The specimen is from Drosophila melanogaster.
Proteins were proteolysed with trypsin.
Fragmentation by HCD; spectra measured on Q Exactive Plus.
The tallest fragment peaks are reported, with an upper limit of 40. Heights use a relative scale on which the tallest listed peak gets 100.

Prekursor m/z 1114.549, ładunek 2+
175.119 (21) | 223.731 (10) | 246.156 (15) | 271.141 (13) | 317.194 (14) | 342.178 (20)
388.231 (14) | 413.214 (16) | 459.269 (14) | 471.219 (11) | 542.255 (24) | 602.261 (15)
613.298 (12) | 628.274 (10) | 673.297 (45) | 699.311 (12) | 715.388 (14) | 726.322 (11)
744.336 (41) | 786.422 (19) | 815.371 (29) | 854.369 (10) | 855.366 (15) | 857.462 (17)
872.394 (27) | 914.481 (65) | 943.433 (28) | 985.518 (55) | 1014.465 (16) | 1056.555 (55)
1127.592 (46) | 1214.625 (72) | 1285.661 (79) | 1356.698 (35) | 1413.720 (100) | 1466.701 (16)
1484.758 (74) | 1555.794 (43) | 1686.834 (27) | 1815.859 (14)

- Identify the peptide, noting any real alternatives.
  #1 AAGAAAEMAAGAASAAAGAANAAAAAAR, probability 99%

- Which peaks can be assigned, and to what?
    175.119 y1
  246.156 y2
  271.141 b4
  317.194 y3
  342.178 b5
  388.231 y4
  413.214 b6
  459.269 y5
  542.255 b7
  673.297 b8
  715.388 y8
  726.322 b9-18
  744.336 b9
  786.422 y9
  815.371 b10
  857.462 y10
  872.394 b11
  914.481 y11
  943.433 b12
  985.518 y12
  1014.465 b13
  1056.555 y13
  1127.592 y14
  1214.625 y15
  1285.661 y16
  1356.698 y17
  1413.720 y18
  1484.758 y19
  1555.794 y20
  1686.834 y21